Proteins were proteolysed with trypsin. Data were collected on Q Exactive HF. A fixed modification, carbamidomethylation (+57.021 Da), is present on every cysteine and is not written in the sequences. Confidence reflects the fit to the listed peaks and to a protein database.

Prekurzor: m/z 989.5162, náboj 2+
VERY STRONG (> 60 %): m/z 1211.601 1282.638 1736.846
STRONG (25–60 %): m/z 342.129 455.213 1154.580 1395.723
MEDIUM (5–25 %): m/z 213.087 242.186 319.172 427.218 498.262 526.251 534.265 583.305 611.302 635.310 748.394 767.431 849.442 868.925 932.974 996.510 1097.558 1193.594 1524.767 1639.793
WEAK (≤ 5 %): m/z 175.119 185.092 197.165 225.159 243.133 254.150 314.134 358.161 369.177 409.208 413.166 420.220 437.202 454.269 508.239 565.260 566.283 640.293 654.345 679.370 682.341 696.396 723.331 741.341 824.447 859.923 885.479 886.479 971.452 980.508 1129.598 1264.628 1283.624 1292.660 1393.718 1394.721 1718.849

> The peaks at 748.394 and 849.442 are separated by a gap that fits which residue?
Subtraction gives 101.048, which matches the residue mass of threonine (T) (101.048).

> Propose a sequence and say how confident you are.
LKPDELAGGTFTLTNTGSR (secure, 99%)

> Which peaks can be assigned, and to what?
1211.60 y12, 1282.64 y13, 1736.85 y17, 342.13 PDE internal, 455.21 PDEL internal, 1395.72 y14, 1154.58 y11, 996.51 y9, 213.09 PD internal, 868.93 y17(2+), 526.25 PDELA internal, 635.31 y6, 1097.56 y10, 1524.77 y15, 849.44 y8, 242.19 b2, 748.39 y7, 1639.79 y16, 534.27 y5, 767.43 b7, 583.31 b5, 319.17 y3, 1193.59 y12-H2O, 932.97 y18(2+), 420.22 y4, 358.16 DEL internal, 859.92 y17-H2O(2+), 175.12 y1, 1264.63 y13-H2O, 696.40 b6, 185.09 PD-CO internal, 1129.60 b11, 824.45 b8, 243.13 EL internal, 454.27 b4, 225.16 b2-NH3, 679.37 b6-NH3, 566.28 b5-NH3, 1718.85 y17-H2O, 980.51 precursor-H2O(2+)